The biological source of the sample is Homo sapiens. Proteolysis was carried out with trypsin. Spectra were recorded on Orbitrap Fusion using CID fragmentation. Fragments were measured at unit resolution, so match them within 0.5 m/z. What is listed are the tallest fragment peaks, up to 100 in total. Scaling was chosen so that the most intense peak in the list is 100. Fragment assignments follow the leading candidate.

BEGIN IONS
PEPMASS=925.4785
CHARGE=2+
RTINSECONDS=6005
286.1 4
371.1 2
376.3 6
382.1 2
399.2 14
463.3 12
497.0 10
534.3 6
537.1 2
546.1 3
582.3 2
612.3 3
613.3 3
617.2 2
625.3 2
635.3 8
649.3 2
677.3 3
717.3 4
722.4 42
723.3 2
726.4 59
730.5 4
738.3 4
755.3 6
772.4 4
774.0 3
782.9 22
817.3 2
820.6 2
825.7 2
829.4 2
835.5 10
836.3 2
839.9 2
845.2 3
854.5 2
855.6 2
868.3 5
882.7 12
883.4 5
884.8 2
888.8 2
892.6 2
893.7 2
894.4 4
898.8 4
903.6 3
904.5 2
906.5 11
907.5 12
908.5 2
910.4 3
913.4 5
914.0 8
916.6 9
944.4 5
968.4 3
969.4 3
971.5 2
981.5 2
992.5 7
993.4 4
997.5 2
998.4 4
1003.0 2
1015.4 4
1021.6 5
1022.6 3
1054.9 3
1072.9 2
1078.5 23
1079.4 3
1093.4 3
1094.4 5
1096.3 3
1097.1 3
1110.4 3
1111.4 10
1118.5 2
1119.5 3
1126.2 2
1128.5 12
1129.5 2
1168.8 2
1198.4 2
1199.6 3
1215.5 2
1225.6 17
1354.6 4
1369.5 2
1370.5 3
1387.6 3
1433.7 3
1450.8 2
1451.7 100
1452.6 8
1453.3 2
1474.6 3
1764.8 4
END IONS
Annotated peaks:
- 376.3: y1 +K(tmt)
- 463.3: y2 +S
- 534.3: y3 +A
- 635.3: y4 +T
- 722.4: y5 +S
- 835.5: y6 +I
- 906.5: y7 +A
- 1021.6: y8 +D
- 1078.5: y9 +G
- 1225.6: y10 +F
- 613.3: y10^2
- 1354.6: y11 +E
- 1451.7: y12 +P
- 726.4: y12^2
- 782.9: y13^2 +L
- 839.9: y14^2 +N
- 286.1: b3 +NGN
- 399.2: b4 +L
- 625.3: b6 +PE
- 772.4: b7 +F
- 829.4: b8 +G
- 944.4: b9 +D
- 1015.4: b10 +A
- 1128.5: b11 +I
- 1215.5: b12 +S
- 1387.6: b14 +TA
- 1474.6: b15 +S
- 1433.7: y12-H2O
- 382.1: b4-NH3
- 755.3: b7-NH3
- 997.5: b10-H2O
- 998.4: b10-NH3
- 1110.4: b11-H2O
- 1111.4: b11-NH3
- 1198.4: b12-NH3
- 1369.5: b14-H2O
- 1370.5: b14-NH3
- 371.1: a4
- 916.6: prec-H2O^2
- 723.3: y5+i
- 836.3: y6+i
- 1022.6: y8+i
- 1079.4: y9+i
- 1129.5: b11+i
- 1452.6: y12+i
Peptide call: NGNLPEFGDAISTASK(tmt) (prob. 99%)
PTMs: a TMT 6/10/11-plex tag on K16; Calculated monoisotopic mass: 1848.9420 Da; Error: +0.2 ppm; Share of listed intensity explained: 70%; Bond coverage: 14 of 15; Observed mass: 1848.942 Da; Order not shown by the fragments: N1-G2